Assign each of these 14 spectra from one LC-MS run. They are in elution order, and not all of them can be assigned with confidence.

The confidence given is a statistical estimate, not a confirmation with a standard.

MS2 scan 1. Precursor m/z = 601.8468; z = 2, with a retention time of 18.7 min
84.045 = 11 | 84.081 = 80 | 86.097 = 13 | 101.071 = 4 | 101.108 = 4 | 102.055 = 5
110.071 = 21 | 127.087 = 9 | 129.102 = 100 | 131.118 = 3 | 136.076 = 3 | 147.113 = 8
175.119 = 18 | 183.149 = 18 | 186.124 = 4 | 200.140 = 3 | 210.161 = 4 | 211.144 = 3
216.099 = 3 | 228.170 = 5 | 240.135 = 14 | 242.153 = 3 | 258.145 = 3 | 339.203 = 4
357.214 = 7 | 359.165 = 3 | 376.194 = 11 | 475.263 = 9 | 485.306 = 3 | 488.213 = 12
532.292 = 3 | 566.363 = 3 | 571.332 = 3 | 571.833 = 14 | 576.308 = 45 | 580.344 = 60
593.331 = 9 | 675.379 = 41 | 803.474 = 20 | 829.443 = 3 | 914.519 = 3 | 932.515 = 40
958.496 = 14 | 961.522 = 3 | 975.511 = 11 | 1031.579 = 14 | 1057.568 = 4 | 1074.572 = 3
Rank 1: KVEK[Carbamyl]VTVSNR
Confidence: 90%
Alternatives: none
PTMs: carbamylation on K4; Bonds covered: 8 of 9; From protein: Histidine kinase/HSP90-like ATPase domain-containing protein (DPMN_094843, A0A9D4L5F0)
Peak identities: 84.045 Imm-E-H2O, 84.081 Imm-K-NH3, 101.108 a1, 102.055 Imm-E, 175.119 y1, 210.161 b2-H2O, 211.144 b2-NH3, 228.170 b2, 339.203 b3-H2O, 357.214 b3, 359.165 y3-NH3, 376.194 y3, 475.263 y4, 576.308 y5, 593.331 precursor-NH3 2+, 675.379 y6, 829.443 y7-NH3, 914.519 b8, 958.496 y8-NH3, 975.511 y8, 1057.568 y9-NH3

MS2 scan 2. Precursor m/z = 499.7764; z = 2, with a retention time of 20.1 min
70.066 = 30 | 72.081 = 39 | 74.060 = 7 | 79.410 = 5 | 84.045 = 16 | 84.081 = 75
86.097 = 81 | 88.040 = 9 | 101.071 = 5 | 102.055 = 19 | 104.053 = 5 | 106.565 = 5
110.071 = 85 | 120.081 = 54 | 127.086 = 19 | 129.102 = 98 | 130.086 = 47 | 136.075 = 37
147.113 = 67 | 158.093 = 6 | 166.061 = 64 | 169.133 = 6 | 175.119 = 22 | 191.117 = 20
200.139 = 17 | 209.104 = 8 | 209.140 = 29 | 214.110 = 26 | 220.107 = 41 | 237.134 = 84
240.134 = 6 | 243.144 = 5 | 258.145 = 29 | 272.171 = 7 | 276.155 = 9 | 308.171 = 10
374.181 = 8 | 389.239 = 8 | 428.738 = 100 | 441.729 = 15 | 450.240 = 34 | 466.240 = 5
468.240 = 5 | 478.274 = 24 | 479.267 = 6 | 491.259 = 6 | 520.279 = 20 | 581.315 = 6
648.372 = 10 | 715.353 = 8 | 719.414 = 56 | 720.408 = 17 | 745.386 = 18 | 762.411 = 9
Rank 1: VHAK[Carbamyl]MIEK
Confidence: 85%
Alternatives: none
PTMs: carbamylation on K4; Bonds covered: 7 of 7; From protein: TCTP domain-containing protein (DPMN_139283, A0A9D4G983)
Peak identities: 72.081 Imm-V, 84.045 Imm-E-H2O, 84.081 Imm-K-NH3, 86.097 Imm-L/I, 102.055 Imm-E, 104.053 Imm-M, 110.071 Imm-H, 129.102 y1-H2O, 130.086 y1-NH3, 147.113 y1, 209.104 HA internal, 209.140 a2, 237.134 b2, 243.144 AK[Carbamyl] internal, 258.145 y2-H2O, 276.155 y2, 308.171 b3, 389.239 y3, 441.729 y7-NH3 2+, 450.240 y7 2+, 479.267 b4, 491.259 precursor-NH3 2+, 520.279 y4, 745.386 y6-NH3, 762.411 y6

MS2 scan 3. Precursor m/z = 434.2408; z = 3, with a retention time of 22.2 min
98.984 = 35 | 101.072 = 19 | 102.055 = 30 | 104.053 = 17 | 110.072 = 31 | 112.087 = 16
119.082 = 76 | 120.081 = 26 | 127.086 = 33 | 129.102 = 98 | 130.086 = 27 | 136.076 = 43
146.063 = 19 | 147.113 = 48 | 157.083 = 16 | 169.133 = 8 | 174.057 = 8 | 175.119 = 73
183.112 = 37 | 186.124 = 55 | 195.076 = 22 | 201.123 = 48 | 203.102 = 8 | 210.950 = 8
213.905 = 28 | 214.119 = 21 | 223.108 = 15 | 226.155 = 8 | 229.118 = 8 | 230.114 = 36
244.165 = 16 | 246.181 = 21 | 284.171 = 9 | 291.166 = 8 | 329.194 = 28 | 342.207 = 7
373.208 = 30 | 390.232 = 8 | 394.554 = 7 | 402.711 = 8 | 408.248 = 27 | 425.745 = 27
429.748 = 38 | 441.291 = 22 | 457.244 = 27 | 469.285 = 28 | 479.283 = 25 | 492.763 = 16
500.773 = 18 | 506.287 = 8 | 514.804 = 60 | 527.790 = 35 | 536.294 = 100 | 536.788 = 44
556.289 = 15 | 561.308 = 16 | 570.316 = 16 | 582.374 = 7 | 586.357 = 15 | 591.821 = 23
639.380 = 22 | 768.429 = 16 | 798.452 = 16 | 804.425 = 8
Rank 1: TQNVLGEK[Carbamyl]GRR
Confidence: 80%
Alternatives: none
Peak identities: 101.072 Imm-Q, 102.055 Imm-E, 112.087 Imm-R-NH3, 175.119 y1, 230.114 b2, 373.208 y6 2+, 429.748 y7 2+, 457.244 b8 2+, 479.283 y8 2+, 527.790 y9-NH3 2+, 591.821 y10-NH3 2+

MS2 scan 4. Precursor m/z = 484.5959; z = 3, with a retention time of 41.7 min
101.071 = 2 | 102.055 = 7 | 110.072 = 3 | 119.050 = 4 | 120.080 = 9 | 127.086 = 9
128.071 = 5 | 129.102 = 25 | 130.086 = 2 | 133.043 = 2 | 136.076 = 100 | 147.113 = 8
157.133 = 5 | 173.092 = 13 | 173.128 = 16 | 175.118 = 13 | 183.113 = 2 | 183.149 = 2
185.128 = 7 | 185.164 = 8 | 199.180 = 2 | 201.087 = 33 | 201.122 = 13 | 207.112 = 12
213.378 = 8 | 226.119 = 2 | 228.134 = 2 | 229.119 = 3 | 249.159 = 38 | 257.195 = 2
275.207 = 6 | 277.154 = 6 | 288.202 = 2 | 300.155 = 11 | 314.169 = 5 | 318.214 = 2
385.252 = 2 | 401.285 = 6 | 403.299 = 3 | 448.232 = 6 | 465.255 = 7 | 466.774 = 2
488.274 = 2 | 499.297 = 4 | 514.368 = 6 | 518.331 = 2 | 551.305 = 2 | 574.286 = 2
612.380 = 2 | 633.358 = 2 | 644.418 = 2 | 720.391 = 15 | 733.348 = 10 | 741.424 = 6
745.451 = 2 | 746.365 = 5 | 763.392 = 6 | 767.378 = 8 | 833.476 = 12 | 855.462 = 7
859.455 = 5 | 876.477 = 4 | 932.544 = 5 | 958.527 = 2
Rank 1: no reliable match

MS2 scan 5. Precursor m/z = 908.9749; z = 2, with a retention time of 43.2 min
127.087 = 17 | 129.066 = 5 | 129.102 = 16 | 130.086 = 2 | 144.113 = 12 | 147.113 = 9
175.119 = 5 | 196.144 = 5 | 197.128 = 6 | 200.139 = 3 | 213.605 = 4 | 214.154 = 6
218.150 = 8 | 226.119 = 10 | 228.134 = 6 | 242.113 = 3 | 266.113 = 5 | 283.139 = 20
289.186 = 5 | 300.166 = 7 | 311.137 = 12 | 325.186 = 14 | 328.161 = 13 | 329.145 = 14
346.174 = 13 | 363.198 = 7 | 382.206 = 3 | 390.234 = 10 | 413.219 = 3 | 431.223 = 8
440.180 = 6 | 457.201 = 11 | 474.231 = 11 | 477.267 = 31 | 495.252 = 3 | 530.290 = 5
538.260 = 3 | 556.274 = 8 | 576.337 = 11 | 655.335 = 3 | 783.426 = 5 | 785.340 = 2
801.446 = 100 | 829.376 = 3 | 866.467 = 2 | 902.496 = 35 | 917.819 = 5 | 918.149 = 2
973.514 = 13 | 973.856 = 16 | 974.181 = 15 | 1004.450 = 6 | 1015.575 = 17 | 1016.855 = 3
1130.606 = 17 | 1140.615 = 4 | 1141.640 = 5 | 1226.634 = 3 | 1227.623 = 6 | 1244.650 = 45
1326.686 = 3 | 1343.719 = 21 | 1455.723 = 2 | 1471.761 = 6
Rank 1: SSK[Carbamyl]QVNDLTPQVSTAAK
Confidence: 90%
Alternatives: none
PTMs: carbamylation on K3; Bonds covered: 13 of 16; From protein: Vinculin (DPMN_012852, A0A9D4N7T8)
Peak identities: 129.102 y1-H2O, 130.086 y1-NH3, 147.113 y1, 200.139 y2-H2O, 218.150 y2, 226.119 PQ internal, 228.134 QV internal, 289.186 y3, 300.166 K[Carbamyl]Q internal, 325.186 PQV internal, 328.161 b3-H2O, 329.145 b3-NH3, 346.174 b3, 390.234 y4, 457.201 b4-NH3, 474.231 b4, 477.267 y5, 556.274 b5-NH3, 576.337 y6, 785.340 b7-NH3, 801.446 y8, 902.496 y9, 1015.575 y10, 1130.606 y11, 1226.634 y12-H2O, 1227.623 y12-NH3, 1244.650 y12, 1326.686 y13-NH3, 1343.719 y13

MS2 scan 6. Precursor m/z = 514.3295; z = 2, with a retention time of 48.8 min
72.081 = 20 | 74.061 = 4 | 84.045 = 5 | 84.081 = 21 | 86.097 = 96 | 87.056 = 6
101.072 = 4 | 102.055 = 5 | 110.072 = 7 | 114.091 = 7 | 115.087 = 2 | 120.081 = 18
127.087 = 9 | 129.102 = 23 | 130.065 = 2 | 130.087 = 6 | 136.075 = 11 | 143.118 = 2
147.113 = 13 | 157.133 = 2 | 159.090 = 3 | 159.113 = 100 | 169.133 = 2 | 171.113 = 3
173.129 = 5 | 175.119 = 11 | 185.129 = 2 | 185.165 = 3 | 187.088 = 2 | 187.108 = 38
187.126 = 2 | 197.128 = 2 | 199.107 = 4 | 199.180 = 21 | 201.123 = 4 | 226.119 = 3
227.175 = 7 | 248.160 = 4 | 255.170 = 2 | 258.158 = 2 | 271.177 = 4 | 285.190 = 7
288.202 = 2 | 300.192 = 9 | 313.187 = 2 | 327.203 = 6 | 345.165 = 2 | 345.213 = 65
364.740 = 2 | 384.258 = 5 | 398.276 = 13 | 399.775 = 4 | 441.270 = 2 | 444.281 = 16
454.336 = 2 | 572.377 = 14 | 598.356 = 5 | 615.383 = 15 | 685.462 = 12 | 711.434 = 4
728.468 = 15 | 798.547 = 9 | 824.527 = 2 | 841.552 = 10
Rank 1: SVIIK[Carbamyl]VPTK
Confidence: 90%
Alternatives: none
PTMs: carbamylation on K5; Bonds covered: 7 of 8; From protein: aldehyde dehydrogenase (NAD(+)) (DPMN_103504, A0A9D4HA63)
Peak identities: 72.081 Imm-V, 74.061 Imm-T, 84.081 Imm-K-NH3, 86.097 Imm-L/I, 129.102 y1-H2O, 130.087 y1-NH3, 147.113 y1, 159.113 a2, 169.133 VP-CO internal, 171.113 PT-CO internal, 187.108 b2, 197.128 VP internal, 199.107 PT internal, 199.180 II-CO internal, 227.175 II internal, 248.160 y2, 271.177 K[Carbamyl]V internal, 285.190 IK[Carbamyl] internal, 300.192 b3, 327.203 y3-H2O, 345.213 y3, 364.740 y6 2+, 384.258 IK[Carbamyl]V internal, 398.276 IIK[Carbamyl] internal, 444.281 y4, 598.356 y5-NH3, 615.383 y5, 711.434 y6-NH3, 728.468 y6, 824.527 y7-NH3, 841.552 y7

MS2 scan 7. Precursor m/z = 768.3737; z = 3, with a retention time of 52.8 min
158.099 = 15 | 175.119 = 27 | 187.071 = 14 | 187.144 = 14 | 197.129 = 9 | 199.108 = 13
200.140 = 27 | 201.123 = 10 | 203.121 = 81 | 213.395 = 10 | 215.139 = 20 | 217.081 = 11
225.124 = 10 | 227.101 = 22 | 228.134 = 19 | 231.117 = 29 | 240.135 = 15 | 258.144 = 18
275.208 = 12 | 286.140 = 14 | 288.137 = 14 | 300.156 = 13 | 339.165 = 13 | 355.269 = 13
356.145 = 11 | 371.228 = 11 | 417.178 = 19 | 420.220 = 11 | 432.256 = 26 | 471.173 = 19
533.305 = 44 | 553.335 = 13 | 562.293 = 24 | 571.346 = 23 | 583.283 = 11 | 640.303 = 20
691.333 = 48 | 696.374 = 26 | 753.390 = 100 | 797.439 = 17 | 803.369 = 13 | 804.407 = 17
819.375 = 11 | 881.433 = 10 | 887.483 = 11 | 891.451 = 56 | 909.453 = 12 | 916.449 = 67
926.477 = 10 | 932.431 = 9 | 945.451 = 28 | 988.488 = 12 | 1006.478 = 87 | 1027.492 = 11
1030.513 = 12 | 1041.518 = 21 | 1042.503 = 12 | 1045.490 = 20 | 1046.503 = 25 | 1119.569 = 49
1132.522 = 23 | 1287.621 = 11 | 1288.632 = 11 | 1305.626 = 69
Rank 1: KLIDTPEEDQSEYGYTGSRI as its M+2 isotope
Confidence: 99%
Alternatives: none
PTMs: none; Bonds covered: 12 of 19; From protein: Uncharacterized protein (DPMN_077780, A0A9D4BNL8)
Peak identities: 355.269 b3, 356.145 PEE internal, 432.256 y4, 471.173 PEED internal, 533.305 y5, 553.335 b5-H2O, 571.346 b5, 696.374 y6, 753.390 y7, 797.439 b7, 803.369 b14 2+, 909.453 b8-NH3, 916.449 y8, 926.477 b8, 1027.492 y9-H2O, 1041.518 b9, 1045.490 y9, 1132.522 y10

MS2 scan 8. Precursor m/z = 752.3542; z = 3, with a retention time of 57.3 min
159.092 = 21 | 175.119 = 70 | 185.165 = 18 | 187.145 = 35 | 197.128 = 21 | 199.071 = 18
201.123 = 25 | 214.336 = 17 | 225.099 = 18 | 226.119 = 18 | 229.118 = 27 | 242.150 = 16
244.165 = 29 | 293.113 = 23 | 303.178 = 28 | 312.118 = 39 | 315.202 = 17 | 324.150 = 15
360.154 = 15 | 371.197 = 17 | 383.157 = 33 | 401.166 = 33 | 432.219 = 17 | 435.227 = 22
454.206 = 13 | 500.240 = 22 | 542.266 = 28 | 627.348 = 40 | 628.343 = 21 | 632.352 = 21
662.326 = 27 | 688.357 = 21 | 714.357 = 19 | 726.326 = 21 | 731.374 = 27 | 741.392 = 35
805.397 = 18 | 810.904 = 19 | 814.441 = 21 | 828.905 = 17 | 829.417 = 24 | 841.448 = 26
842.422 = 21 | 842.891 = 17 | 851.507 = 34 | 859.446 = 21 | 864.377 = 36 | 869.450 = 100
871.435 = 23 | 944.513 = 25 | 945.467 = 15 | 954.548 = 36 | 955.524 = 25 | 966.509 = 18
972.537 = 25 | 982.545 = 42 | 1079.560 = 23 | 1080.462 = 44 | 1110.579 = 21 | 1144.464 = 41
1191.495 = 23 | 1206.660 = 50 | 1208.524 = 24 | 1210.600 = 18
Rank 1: IRDLENQLQSESDM[Oxidation]FEQR as its M+1 isotope
Confidence: 99%
Alternatives: none
PTMs: oxidation on M14; Bonds covered: 9 of 17; From protein: IF rod domain-containing protein (DPMN_107716, A0A9D4QLA8)
Peak identities: 175.119 y1, 303.178 y2, 371.197 b6 2+, 432.219 y3, 435.227 b7 2+, 627.348 b5, 662.326 y5-CH4SO, 726.326 y5, 741.392 b6, 869.450 b7, 982.545 b8, 1080.462 y9-CH4SO, 1110.579 b9, 1144.464 y9, 1208.524 y10-CH4SO

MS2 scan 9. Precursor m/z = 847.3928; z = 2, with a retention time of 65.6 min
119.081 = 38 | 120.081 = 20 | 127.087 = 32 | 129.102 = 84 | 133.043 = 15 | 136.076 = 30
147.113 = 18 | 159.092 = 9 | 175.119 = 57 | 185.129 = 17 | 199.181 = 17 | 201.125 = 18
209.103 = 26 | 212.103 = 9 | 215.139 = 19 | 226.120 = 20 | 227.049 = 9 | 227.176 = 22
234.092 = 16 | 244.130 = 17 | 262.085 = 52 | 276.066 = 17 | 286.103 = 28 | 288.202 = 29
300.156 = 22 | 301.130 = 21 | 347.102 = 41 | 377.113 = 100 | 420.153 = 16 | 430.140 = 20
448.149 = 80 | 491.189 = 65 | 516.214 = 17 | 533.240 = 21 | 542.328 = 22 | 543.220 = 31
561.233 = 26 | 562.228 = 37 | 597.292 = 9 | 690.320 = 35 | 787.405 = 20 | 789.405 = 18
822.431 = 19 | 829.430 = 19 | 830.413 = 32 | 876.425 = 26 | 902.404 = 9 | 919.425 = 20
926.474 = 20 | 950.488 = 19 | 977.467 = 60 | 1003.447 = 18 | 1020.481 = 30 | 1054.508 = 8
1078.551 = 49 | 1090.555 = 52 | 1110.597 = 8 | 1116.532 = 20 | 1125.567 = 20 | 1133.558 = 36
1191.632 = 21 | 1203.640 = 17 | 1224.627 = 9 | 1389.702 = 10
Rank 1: TC[Carbamidomethyl]DALLTSVK[Carbamyl]AHYGD
Confidence: 85%
Alternatives: none
PTMs: carbamidomethylation on C2 and carbamylation on K10; Bonds covered: 8 of 14; From protein: proton-translocating NAD(P)(+) transhydrogenase (DPMN_022561, A0A9D4SBT4)
Peak identities: 133.043 Imm-C(cam), 136.076 Imm-Y, 234.092 a2, 262.085 b2, 300.156 DAL internal, 347.102 C[Carbamidomethyl]DA internal, 377.113 b3, 420.153 a4, 430.140 b4-H2O, 448.149 b4, 491.189 y4, 533.240 a5, 543.220 b5-H2O, 561.233 b5, 562.228 y5, 902.404 y8-NH3, 919.425 y8, 1003.447 y9-NH3, 1020.481 y9, 1116.532 y10-NH3, 1133.558 y10

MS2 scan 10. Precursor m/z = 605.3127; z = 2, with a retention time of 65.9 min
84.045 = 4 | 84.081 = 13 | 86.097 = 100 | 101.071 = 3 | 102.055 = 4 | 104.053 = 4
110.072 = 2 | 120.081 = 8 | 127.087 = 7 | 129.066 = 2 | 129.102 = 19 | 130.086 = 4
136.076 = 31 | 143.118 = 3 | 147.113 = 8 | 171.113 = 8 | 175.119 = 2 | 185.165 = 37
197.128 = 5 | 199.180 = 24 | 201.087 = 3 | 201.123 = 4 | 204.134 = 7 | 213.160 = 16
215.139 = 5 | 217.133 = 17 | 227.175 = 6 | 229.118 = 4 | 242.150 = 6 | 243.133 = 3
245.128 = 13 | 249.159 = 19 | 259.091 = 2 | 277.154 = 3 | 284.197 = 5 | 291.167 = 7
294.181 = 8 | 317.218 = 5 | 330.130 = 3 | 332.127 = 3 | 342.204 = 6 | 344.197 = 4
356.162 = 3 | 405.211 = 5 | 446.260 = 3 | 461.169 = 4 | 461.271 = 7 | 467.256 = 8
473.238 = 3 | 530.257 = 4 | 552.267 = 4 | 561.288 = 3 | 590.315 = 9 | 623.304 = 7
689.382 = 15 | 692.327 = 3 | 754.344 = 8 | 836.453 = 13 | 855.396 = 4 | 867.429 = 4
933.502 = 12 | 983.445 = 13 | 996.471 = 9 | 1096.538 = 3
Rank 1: IVEIMAEEFK as its M+1 isotope
Confidence: 90%
Alternatives: none
PTMs: none; Bonds covered: 7 of 9; From protein: Glycerol-3-phosphate dehydrogenase (DPMN_189351, A0A9D4DUQ8)
Peak identities: 84.045 Imm-E-H2O, 84.081 Imm-K-NH3, 86.097 Imm-L/I, 102.055 Imm-E, 104.053 Imm-M, 120.081 Imm-F, 129.102 y1-H2O, 130.086 y1-NH3, 147.113 y1, 185.165 a2, 213.160 b2, 277.154 y2-NH3, 294.181 y2, 330.130 AEE internal, 332.127 MAE internal, 342.204 b3, 405.211 y3-H2O, 461.169 MAEE internal, 552.267 y4, 623.304 y5, 754.344 y6, 867.429 y7, 996.471 y8

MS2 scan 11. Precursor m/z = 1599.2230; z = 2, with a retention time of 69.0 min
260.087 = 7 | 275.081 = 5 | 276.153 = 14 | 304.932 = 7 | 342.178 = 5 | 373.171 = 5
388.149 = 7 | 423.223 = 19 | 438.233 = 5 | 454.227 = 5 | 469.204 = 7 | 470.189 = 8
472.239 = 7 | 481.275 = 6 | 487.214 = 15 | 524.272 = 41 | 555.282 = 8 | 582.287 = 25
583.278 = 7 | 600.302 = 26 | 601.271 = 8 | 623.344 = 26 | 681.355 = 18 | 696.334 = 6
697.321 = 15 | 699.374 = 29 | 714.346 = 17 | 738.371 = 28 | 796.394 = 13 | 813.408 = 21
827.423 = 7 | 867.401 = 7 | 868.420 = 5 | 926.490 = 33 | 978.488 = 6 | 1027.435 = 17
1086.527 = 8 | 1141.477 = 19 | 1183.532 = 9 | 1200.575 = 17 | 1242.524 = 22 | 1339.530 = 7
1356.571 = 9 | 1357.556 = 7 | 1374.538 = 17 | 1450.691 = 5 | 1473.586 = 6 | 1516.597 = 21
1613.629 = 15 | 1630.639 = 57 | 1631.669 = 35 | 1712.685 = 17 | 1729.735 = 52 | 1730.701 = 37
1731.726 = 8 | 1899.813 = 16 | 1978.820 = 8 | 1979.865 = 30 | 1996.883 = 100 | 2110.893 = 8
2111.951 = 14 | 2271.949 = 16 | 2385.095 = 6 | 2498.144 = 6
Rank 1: VLSGDQVNLC[Carbamidomethyl]NPGIVNC[Carbamidomethyl]NTNC[Carbamidomethyl]EDVTFEK as its M+1 isotope
Confidence: 98%
Alternatives: none
PTMs: carbamidomethylation on C10, carbamidomethylation on C17 and carbamidomethylation on C21; Bonds covered: 21 of 27; From protein: Secreted protein (DPMN_123999, A0A9D4GVC5)
Peak identities: 260.087 SGD internal, 275.081 C[Carbamidomethyl]N internal, 276.153 y2, 342.178 QVN internal, 373.171 LSGD internal, 423.223 y3, 454.227 b5-H2O, 472.239 b5, 481.275 PGIVN internal, 524.272 y4, 582.287 b6-H2O, 583.278 b6-NH3, 600.302 b6, 623.344 y5, 681.355 b7-H2O, 699.374 b7, 738.371 y6, 796.394 b8-NH3, 813.408 b8, 867.401 y7, 926.490 b9, 1027.435 y8, 1086.527 b10, 1141.477 y9, 1183.532 b11-NH3, 1200.575 b11, 1242.524 y10, 1339.530 y11-NH3, 1356.571 y11, 1450.691 b14-NH3, 1516.597 y12, 1613.629 y13-NH3, 1630.639 y13, 1712.685 y14-NH3, 1729.735 y14, 1899.813 y16, 1979.865 y17-NH3, 1996.883 y17, 2110.893 y18

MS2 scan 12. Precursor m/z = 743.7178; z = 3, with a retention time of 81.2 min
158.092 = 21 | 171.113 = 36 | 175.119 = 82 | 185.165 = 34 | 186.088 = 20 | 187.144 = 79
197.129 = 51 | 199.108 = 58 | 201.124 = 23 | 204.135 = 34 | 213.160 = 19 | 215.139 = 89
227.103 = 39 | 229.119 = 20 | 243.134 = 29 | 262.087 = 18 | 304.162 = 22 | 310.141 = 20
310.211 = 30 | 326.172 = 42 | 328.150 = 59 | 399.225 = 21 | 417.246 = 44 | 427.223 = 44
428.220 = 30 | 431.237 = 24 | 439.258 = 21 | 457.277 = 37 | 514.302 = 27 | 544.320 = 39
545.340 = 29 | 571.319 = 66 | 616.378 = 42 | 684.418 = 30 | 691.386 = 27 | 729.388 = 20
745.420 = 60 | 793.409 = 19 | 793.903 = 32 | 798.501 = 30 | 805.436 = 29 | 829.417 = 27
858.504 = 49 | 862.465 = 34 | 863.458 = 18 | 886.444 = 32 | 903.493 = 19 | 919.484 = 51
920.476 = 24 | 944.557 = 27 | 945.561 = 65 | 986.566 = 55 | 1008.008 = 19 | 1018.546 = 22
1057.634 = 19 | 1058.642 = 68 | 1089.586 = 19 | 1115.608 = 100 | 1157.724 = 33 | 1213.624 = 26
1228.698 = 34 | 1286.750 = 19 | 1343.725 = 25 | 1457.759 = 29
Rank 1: LTLENAENDIEQLEAKLER as its M+1 isotope
Confidence: 98%
Alternatives: none
PTMs: none; Bonds covered: 16 of 18; From protein: BAR domain-containing protein (DPMN_130623, A0A9D4H7X8)
Peak identities: 158.092 y1-NH3, 175.119 y1, 186.088 NA internal, 187.144 a2, 197.129 b2-H2O, 201.124 DI-CO internal, 215.139 b2, 229.119 DI internal, 243.134 LE internal, 304.162 y2, 310.211 b3-H2O, 417.246 y3, 439.258 b4-H2O, 545.340 y4, 616.378 y5, 729.388 y12 2+, 745.420 y6, 793.903 y13 2+, 829.417 y14 2+, 858.504 y7, 886.444 y15 2+, 986.566 y8, 1115.608 y9, 1228.698 y10, 1343.725 y11, 1457.759 y12

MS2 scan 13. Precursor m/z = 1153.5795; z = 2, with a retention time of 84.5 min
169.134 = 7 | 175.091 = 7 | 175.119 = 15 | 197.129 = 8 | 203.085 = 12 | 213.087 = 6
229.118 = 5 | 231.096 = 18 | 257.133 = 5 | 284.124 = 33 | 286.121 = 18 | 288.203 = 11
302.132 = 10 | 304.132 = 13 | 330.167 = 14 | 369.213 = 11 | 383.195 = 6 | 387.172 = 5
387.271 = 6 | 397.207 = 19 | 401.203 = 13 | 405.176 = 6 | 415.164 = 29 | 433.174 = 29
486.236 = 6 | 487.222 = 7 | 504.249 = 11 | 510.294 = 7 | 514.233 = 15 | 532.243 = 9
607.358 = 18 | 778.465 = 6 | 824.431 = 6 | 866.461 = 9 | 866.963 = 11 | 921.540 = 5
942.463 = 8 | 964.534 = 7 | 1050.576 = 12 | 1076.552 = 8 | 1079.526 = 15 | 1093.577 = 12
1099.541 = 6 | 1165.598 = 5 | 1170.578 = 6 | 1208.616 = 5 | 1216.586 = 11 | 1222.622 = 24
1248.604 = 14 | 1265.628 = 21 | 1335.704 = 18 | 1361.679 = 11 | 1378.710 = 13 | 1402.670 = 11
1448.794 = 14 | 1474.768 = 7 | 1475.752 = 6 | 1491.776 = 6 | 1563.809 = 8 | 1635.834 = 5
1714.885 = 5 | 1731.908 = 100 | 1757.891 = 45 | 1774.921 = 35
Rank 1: not identified

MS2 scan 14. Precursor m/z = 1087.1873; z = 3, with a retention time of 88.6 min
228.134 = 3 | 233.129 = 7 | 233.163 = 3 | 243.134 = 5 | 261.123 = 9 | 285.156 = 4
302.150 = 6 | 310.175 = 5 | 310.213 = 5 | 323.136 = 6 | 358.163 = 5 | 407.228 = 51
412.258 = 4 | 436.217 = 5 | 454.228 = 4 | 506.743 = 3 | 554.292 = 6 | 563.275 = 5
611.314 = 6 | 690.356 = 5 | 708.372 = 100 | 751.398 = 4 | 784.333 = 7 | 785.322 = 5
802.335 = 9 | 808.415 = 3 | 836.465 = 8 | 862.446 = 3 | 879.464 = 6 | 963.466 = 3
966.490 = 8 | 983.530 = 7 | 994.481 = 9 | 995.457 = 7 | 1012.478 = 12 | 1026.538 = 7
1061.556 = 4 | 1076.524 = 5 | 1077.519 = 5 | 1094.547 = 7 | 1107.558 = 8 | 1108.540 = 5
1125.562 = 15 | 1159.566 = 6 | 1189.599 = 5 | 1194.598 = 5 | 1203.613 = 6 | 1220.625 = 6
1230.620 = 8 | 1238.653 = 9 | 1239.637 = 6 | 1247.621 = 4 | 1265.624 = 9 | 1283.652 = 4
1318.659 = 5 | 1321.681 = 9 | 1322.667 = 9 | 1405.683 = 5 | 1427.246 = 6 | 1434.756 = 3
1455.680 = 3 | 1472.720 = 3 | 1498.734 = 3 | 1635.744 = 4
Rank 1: unidentified

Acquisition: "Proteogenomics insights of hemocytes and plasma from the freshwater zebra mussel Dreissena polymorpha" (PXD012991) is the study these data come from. The material is from Dreissena polymorpha. Protein digestion was performed with trypsin. MS/MS acquired on Q Exactive.